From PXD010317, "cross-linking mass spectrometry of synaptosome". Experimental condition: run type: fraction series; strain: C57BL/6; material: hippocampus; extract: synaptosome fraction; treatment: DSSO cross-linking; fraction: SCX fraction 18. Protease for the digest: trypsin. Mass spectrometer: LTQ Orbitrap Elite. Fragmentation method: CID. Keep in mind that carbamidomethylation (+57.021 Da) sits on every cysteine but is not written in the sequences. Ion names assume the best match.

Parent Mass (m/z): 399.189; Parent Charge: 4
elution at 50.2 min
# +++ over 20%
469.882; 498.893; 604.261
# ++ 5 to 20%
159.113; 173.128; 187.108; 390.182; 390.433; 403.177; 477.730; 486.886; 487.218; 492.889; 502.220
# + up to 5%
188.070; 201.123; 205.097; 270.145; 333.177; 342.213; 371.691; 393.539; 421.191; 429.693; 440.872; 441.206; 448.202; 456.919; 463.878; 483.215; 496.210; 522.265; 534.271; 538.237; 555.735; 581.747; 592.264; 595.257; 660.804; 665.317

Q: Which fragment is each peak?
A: 159.11 a_2, 173.13 internal SI-CO, 187.11 b_2, 201.12 internal SI, 333.18 y_3, 403.18 y_10+++, 421.19 b_11+++, 429.69 y_7++, 440.87 y_11+++, 441.21 y_11+++ 13C, 448.20 y_4, 469.88 y_12+++, 483.22 b_13+++, 498.89 y_13+++, 555.74 y_9++, 595.26 y_10-H2O++, 604.26 y_10++, 660.80 y_11++

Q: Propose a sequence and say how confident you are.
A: VSSIPHDLCHN(+0.98)GEK - 0.98

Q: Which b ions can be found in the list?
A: b2, b11 and b13.

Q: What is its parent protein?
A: Stromal interaction molecule 2 (Stim2, P83093), residues 717 to 730.

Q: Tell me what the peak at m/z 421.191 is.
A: The ion observed at m/z 421.191 is b_11+++. It represents the first 11 residues (VSSIPHDLCHN), charge 3+.

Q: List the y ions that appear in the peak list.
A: y3, y4, y7, y9, y10, y11, y12 and y13.